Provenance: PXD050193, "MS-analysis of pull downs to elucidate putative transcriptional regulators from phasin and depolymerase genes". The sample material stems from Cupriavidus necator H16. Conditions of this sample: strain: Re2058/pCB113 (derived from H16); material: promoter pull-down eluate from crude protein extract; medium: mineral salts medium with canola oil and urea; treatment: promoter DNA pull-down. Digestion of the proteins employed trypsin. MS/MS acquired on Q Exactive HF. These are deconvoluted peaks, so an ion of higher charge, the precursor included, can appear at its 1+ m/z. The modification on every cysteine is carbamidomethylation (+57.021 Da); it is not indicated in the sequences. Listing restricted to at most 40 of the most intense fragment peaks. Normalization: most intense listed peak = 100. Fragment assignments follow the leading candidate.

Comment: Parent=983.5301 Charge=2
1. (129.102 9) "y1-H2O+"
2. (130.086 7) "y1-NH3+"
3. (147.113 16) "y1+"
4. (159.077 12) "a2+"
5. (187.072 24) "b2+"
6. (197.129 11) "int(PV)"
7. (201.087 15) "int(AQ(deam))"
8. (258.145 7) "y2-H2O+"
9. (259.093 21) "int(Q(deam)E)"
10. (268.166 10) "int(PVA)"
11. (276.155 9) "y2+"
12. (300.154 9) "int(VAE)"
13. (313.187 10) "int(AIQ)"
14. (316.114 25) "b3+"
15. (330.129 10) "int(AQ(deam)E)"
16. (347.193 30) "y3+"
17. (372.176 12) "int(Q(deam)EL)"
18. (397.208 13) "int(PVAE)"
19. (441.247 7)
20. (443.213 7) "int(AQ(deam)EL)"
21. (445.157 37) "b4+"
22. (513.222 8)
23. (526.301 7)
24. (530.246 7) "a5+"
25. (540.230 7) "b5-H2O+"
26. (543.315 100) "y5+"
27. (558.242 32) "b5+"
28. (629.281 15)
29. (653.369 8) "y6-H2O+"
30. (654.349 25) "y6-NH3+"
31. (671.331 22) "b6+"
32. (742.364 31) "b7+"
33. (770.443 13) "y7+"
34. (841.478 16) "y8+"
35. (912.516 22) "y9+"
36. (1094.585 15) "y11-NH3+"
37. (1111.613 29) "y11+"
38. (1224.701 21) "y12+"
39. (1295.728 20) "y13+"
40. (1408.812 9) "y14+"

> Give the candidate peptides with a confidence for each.
1) DAQ(deam)ELLAIQAAAVQPVAEK [0.99]